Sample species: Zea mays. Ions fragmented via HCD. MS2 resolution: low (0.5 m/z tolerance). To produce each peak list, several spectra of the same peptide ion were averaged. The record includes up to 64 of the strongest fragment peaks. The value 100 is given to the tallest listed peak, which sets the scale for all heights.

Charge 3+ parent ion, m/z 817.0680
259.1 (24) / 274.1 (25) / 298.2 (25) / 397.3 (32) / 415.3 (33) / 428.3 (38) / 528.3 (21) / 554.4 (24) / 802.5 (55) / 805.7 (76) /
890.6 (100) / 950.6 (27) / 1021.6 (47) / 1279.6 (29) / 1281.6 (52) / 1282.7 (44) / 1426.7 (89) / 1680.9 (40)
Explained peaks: 802.5 = y6; 1281.6 = y11; 805.7 = y15++; 1680.9 = y16; 890.6 = y17++; 528.3 = b5
Sequence: IEEGVAAVAALGSGGFAFHEHHDK, fairly high, 90%
Formula: C109H161N31O34 | Theoretical neutral mass: 2448.1822 Da